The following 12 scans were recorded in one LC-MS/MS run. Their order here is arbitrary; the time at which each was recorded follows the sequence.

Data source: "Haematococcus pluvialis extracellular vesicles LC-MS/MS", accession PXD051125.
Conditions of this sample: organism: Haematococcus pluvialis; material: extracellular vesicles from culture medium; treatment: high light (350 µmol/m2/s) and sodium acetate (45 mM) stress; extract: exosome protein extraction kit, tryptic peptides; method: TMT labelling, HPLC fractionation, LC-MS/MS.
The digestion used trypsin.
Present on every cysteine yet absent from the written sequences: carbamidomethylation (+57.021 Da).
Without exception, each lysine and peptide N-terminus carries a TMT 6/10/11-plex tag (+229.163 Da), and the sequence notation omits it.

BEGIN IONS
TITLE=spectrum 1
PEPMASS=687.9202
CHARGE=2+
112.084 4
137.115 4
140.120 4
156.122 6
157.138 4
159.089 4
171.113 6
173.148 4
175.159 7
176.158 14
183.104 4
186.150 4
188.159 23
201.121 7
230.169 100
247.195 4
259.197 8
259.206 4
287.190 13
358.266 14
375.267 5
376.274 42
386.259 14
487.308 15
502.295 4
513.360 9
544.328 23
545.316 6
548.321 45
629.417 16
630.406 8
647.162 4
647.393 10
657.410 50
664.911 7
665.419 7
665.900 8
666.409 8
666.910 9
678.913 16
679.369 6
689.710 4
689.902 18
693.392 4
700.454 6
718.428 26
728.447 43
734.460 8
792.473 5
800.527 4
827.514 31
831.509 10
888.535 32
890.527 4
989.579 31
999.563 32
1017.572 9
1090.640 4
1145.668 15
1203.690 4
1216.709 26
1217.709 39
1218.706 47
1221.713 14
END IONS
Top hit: GVTGLAVGDK
Confidence: 99%
Fragment annotation: [(376.27, "y1 +K"), (548.32, "y3 +GD"), (647.39, "y4 +V"), (718.43, "y5 +A"), (831.51, "y6 +L"), (888.54, "y7 +G"), (989.58, "y8 +T"), (287.19, "b1 +G"), (386.26, "b2 +V"), (487.31, "b3 +T"), (544.33, "b4 +G"), (657.41, "b5 +L"), (728.45, "b6 +A"), (827.51, "b7 +V"), (999.56, "b9 +GD"), (259.20, "a1"), (358.27, "a2"), (629.42, "a5"), (700.45, "a6"), (678.91, "parent-H2O++"), (171.11, "int. GL"), (201.12, "int. VT"), (230.17, "intact tag")]
RT (min): 30.4

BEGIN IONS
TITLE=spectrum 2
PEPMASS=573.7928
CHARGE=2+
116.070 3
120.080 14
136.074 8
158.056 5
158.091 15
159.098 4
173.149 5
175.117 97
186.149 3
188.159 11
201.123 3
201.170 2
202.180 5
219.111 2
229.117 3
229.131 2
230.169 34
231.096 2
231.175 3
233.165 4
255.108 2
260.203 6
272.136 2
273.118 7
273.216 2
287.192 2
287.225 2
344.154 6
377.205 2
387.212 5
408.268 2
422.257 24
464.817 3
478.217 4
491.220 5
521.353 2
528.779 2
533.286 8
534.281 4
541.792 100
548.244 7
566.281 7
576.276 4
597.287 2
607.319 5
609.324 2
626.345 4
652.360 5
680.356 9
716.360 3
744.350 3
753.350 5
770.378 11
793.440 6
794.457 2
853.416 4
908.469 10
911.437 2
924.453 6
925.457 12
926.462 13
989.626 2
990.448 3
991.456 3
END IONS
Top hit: M[+15.9949]YGFLDR
Confidence: 98%
Fragment annotation: [(175.12, "y1 +R"), (607.32, "y5"), (770.38, "y6 +Y"), (377.21, "b1 +M[+15.9949]"), (597.29, "b3 +YG"), (744.35, "b4 +F"), (158.09, "y1-NH3"), (272.14, "y2-H2O"), (273.12, "y2-NH3"), (753.35, "y6-NH3"), (533.29, "b3-CH4SO"), (680.36, "b4-CH4SO"), (793.44, "b5-CH4SO"), (908.47, "b6-CH4SO"), (716.36, "a4"), (541.79, "parent-CH4SO++"), (120.08, "imm F"), (136.07, "imm Y"), (230.17, "intact tag")]
RT (min): 30.0

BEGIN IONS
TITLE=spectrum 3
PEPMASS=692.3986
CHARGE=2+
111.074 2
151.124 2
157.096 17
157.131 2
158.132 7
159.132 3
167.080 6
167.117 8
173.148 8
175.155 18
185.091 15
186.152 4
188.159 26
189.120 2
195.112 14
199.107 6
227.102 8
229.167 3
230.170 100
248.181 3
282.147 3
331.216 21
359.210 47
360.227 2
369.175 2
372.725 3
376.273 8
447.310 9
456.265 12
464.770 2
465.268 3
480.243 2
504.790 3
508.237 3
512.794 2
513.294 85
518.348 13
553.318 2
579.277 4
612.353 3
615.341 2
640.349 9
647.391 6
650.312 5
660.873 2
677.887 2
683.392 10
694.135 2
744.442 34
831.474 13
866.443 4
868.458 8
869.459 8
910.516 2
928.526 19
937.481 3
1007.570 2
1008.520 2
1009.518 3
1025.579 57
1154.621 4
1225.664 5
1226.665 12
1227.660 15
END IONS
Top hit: EPPSPEAAK
Confidence: 99%
Fragment annotation: [(376.27, "y1 +K"), (447.31, "y2 +A"), (518.35, "y3 +A"), (647.39, "y4 +E"), (744.44, "y5 +P"), (372.73, "y5++"), (831.47, "y6 +S"), (928.53, "y7 +P"), (464.77, "y7++"), (1025.58, "y8 +P"), (513.29, "y8++"), (359.21, "b1 +E"), (456.27, "b2 +P"), (553.32, "b3 +P"), (640.35, "b4 +S"), (866.44, "b6 +PE"), (937.48, "b7 +A"), (1008.52, "b8 +A"), (910.52, "y7-H2O"), (1007.57, "y8-H2O"), (331.22, "a1"), (612.35, "a4"), (683.39, "parent-H2O++"), (157.10, "int. PS-CO"), (167.08, "int. PS-H2O"), (167.12, "int. PP-CO"), (185.09, "int. PS"), (195.11, "int. PP"), (199.11, "int. PE-CO"), (227.10, "int. PE"), (369.18, "int. PEAA"), (508.24, "int. PPSPE"), (579.28, "int. PPSPEA"), (230.17, "intact tag"), (1009.52, "b8 13C")]
RT (min): 18.7

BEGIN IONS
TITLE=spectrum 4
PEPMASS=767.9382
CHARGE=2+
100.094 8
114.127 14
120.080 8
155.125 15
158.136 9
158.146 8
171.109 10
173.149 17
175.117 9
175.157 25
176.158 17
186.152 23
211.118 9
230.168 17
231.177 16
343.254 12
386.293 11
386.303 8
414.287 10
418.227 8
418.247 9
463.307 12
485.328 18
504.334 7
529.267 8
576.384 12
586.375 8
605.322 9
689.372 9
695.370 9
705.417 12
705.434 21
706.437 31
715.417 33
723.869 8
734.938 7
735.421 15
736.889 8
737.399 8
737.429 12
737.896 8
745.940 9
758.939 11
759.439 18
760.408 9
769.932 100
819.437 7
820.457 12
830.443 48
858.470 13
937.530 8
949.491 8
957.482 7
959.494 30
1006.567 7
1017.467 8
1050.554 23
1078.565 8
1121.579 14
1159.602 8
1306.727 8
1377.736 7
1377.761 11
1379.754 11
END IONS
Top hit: LAATEDELSK
Confidence: 99%
Fragment annotation: [(463.31, "y2 +SK"), (576.38, "y3 +L"), (705.43, "y4 +E"), (820.46, "y5 +D"), (949.49, "y6 +E"), (1050.55, "y7 +T"), (1121.58, "y8 +A"), (343.25, "b1 +L"), (414.29, "b2 +A"), (485.33, "b3 +A"), (586.38, "b4 +T"), (715.42, "b5 +E"), (830.44, "b6 +D"), (959.49, "b7 +E"), (1159.60, "b9 +LS"), (386.29, "a2"), (758.94, "parent-H2O++"), (230.17, "intact tag"), (759.44, "parent-H2O++ 13C")]
RT (min): 30.9

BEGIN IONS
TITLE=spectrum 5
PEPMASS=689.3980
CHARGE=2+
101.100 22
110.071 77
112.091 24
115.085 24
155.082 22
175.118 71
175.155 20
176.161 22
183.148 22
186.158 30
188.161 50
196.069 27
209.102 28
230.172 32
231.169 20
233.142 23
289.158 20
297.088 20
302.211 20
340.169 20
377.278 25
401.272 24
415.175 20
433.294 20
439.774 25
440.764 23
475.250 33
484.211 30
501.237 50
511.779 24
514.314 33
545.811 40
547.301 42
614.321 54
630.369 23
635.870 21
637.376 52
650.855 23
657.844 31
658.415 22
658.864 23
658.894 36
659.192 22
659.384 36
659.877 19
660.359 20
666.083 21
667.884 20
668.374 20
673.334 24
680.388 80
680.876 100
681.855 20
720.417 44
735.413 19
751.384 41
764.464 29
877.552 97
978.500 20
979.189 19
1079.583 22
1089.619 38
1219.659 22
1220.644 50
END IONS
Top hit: AVNIHLPDNR
Confidence: 90%
Fragment annotation: [(175.12, "y1 +R"), (289.16, "y2 +N"), (501.24, "y4 +PD"), (614.32, "y5 +L"), (751.38, "y6 +H"), (978.50, "y8 +NI"), (514.31, "b3 +AVN"), (764.46, "b5 +IH"), (877.55, "b6 +L"), (1089.62, "b8 +PD"), (484.21, "y4-NH3"), (680.39, "parent-H2O++"), (680.88, "parent-NH3++"), (110.07, "imm H")]
RT (min): 26.3

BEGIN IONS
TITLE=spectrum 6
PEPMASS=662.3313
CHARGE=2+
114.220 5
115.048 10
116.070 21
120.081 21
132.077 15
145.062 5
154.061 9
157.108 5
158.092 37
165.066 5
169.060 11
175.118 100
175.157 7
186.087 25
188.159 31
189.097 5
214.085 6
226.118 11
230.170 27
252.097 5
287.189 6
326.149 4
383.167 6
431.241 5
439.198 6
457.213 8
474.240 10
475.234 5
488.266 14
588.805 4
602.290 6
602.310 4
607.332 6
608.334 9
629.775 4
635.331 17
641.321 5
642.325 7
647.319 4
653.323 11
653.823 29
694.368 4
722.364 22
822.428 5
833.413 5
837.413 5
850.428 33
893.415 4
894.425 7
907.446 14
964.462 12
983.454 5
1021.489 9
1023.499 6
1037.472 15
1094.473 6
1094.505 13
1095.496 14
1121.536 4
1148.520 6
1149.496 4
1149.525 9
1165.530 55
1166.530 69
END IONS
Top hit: GGSGFSQGGGQR
Confidence: 99%
Fragment annotation: [(175.12, "y1 +R"), (474.24, "y5"), (602.31, "y6 +Q"), (893.42, "y9 +GFS"), (1037.47, "y11 +GS"), (287.19, "b1 +G"), (431.24, "b3 +GS"), (488.27, "b4 +G"), (635.33, "b5 +F"), (722.36, "b6 +S"), (850.43, "b7 +Q"), (907.45, "b8 +G"), (964.46, "b9 +G"), (1021.49, "b10 +G"), (157.11, "y1-H2O"), (158.09, "y1-NH3"), (457.21, "y5-NH3"), (694.37, "a6"), (822.43, "a7"), (653.32, "parent-H2O++"), (653.82, "parent-NH3++"), (145.06, "int. GS"), (186.09, "int. QG"), (120.08, "imm F"), (230.17, "intact tag")]
RT (min): 9.5

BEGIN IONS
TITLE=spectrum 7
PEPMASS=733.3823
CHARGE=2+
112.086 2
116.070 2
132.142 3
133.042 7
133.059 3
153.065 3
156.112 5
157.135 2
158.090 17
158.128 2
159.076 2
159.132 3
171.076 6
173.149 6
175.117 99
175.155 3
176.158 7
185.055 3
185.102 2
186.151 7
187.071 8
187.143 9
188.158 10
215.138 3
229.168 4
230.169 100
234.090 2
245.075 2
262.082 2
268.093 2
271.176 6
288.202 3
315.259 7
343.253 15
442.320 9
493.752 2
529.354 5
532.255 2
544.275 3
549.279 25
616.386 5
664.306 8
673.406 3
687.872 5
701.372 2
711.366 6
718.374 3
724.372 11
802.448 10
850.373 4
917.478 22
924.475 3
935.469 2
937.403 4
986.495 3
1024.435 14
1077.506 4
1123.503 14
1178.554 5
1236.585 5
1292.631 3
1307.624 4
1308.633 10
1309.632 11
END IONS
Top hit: IVSSGEDCTIR
Confidence: 99%
Fragment annotation: [(175.12, "y1 +R"), (288.20, "y2 +I"), (549.28, "y4 +CT"), (664.31, "y5 +D"), (850.37, "y7 +GE"), (937.40, "y8 +S"), (1024.44, "y9 +S"), (1123.50, "y10 +V"), (343.25, "b1 +I"), (442.32, "b2 +V"), (529.35, "b3 +S"), (616.39, "b4 +S"), (673.41, "b5 +G"), (802.45, "b6 +E"), (917.48, "b7 +D"), (1077.51, "b8 +C"), (1178.55, "b9 +T"), (158.09, "y1-NH3"), (271.18, "y2-NH3"), (532.26, "y4-NH3"), (315.26, "a1"), (724.37, "parent-H2O++"), (159.08, "int. GE-CO"), (187.07, "int. GE"), (187.14, "int. TI-CO"), (215.14, "int. TI"), (245.08, "int. ED"), (112.09, "imm R-NH3"), (133.04, "imm C(cam)"), (230.17, "intact tag")]
RT (min): 22.7

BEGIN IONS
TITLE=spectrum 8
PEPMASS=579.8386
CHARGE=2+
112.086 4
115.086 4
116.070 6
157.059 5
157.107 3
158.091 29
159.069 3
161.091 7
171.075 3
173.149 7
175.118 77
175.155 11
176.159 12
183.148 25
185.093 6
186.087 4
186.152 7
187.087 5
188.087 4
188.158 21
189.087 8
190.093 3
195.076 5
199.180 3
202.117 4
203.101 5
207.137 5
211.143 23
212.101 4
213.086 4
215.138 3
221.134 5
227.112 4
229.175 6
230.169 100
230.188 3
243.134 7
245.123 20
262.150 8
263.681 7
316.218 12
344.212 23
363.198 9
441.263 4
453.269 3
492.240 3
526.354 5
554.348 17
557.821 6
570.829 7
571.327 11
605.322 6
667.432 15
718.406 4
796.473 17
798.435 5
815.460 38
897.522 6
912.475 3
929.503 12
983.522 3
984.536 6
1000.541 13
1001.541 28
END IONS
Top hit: NPLLETSR
Confidence: 99%
Fragment annotation: [(175.12, "y1 +R"), (262.15, "y2 +S"), (363.20, "y3 +T"), (492.24, "y4 +E"), (605.32, "y5 +L"), (718.41, "y6 +L"), (815.46, "y7 +P"), (344.21, "b1 +N"), (441.26, "b2 +P"), (554.35, "b3 +L"), (667.43, "b4 +L"), (796.47, "b5 +E"), (897.52, "b6 +T"), (157.11, "y1-H2O"), (158.09, "y1-NH3"), (245.12, "y2-NH3"), (798.44, "y7-NH3"), (316.22, "a1"), (526.35, "a3"), (570.83, "parent-H2O++"), (571.33, "parent-NH3++"), (161.09, "int. TS-CO"), (171.08, "int. TS-H2O"), (183.15, "int. PL-CO"), (189.09, "int. TS"), (211.14, "int. PL"), (215.14, "int. LE-CO"), (243.13, "int. LE"), (453.27, "int. PLLE"), (112.09, "imm R-NH3"), (230.17, "intact tag")]
RT (min): 25.5

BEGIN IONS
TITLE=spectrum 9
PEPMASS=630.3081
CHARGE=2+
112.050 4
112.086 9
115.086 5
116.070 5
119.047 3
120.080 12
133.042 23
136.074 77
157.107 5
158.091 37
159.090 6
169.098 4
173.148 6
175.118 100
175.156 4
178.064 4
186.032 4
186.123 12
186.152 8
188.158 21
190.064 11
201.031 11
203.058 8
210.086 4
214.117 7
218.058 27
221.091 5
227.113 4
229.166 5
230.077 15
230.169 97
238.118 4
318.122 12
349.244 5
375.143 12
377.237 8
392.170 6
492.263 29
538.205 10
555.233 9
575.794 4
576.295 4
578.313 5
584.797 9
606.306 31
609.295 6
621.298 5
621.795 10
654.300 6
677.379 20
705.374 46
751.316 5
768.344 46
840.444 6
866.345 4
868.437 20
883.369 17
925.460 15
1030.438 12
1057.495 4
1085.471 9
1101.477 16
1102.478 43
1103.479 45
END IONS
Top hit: FDNVYGCR
Confidence: 99%
Fragment annotation: [(175.12, "y1 +R"), (392.17, "y3 +GC"), (555.23, "y4 +Y"), (654.30, "y5 +V"), (768.34, "y6 +N"), (883.37, "y7 +D"), (377.24, "b1 +F"), (492.26, "b2 +D"), (606.31, "b3 +N"), (705.37, "b4 +V"), (868.44, "b5 +Y"), (925.46, "b6 +G"), (157.11, "y1-H2O"), (158.09, "y1-NH3"), (318.12, "y2-NH3"), (375.14, "y3-NH3"), (538.21, "y4-NH3"), (751.32, "y6-NH3"), (866.35, "y7-NH3"), (349.24, "a1"), (578.31, "a3"), (677.38, "a4"), (840.44, "a5"), (621.30, "parent-H2O++"), (621.80, "parent-NH3++"), (186.12, "int. NV-CO"), (190.06, "int. GC-CO"), (214.12, "int. NV"), (218.06, "int. GC"), (221.09, "int. YG"), (230.08, "int. DN"), (112.09, "imm R-NH3"), (120.08, "imm F"), (133.04, "imm C(cam)"), (136.07, "imm Y"), (230.17, "intact tag")]
RT (min): 25.4

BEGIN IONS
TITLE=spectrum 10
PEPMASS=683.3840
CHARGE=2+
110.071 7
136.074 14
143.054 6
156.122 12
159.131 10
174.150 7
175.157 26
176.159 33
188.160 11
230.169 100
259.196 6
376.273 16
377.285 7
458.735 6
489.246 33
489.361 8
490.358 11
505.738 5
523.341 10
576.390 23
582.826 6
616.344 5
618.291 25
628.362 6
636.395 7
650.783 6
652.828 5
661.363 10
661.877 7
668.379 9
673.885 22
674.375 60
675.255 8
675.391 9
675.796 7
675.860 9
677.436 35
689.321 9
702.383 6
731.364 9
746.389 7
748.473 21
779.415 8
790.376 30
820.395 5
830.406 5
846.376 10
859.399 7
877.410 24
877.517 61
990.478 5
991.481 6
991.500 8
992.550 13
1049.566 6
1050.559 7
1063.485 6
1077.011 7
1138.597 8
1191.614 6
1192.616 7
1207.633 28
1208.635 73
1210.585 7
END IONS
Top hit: SGDEATSLK
Confidence: 99%
Fragment annotation: [(376.27, "y1 +K"), (489.36, "y2 +L"), (576.39, "y3 +S"), (677.44, "y4 +T"), (748.47, "y5 +A"), (877.52, "y6 +E"), (992.55, "y7 +D"), (1049.57, "y8 +G"), (489.25, "b3 +SGD"), (618.29, "b4 +E"), (689.32, "b5 +A"), (790.38, "b6 +T"), (877.41, "b7 +S"), (990.48, "b8 +L"), (859.40, "b7-H2O"), (674.38, "parent-H2O++"), (230.17, "intact tag"), (991.48, "b8 13C")]
RT (min): 19.1

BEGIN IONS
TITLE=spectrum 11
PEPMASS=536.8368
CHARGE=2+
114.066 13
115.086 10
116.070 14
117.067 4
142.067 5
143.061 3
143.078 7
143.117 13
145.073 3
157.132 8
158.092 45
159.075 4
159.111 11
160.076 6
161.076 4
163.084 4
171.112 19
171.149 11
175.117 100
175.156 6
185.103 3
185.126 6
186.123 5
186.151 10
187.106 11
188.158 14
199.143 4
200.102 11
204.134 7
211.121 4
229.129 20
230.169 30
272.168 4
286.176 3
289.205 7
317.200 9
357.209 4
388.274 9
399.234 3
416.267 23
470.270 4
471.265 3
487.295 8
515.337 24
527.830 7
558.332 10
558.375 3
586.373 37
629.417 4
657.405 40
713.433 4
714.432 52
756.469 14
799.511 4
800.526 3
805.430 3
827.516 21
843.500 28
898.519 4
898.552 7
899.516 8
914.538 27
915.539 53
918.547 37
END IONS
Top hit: SVVAAGLAR
Confidence: 99%
Fragment annotation: [(175.12, "y1 +R"), (487.30, "y5"), (558.33, "y6 +A"), (756.47, "y8 +VV"), (317.20, "b1 +S"), (416.27, "b2 +V"), (515.34, "b3 +V"), (586.37, "b4 +A"), (657.41, "b5 +A"), (714.43, "b6 +G"), (827.52, "b7 +L"), (898.55, "b8 +A"), (158.09, "y1-NH3"), (229.13, "y2-NH3"), (399.23, "y4-NH3"), (470.27, "y5-NH3"), (289.21, "a1"), (388.27, "a2"), (558.38, "a4"), (629.42, "a5"), (527.83, "parent-H2O++"), (143.12, "int. VA-CO"), (157.13, "int. LA-CO"), (171.11, "int. VA"), (171.15, "int. VV-CO"), (185.13, "int. LA"), (199.14, "int. VV"), (200.10, "int. AAG"), (230.17, "intact tag")]
RT (min): 24.0

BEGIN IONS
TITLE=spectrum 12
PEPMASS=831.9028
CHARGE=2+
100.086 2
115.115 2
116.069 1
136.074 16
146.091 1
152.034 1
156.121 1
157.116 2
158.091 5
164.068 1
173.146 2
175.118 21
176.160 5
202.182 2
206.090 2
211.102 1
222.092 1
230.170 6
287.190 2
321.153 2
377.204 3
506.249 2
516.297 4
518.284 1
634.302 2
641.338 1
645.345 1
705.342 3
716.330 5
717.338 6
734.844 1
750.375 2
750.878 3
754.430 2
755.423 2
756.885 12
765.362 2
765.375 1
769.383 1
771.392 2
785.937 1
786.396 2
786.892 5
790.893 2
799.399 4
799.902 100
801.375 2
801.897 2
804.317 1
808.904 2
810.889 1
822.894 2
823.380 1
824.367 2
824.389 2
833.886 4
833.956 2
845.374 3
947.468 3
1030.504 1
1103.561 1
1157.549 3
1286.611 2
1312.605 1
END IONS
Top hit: M[+15.9949]EGAALEYGGTYR
Confidence: 99%
Fragment annotation: [(175.12, "y1 +R"), (716.33, "y6"), (845.37, "y7 +E"), (1157.55, "y11"), (1286.61, "y12 +E"), (377.20, "b1 +M[+15.9949]"), (506.25, "b2 +E"), (634.30, "b4 +GA"), (705.34, "b5 +A"), (947.47, "b7 +LE"), (158.09, "y1-NH3"), (321.15, "y2-NH3"), (641.34, "b5-CH4SO"), (754.43, "b6-CH4SO"), (799.90, "parent-CH4SO++"), (822.89, "parent-H2O++"), (823.38, "parent-NH3++"), (136.07, "imm Y"), (230.17, "intact tag")]
RT (min): 23.8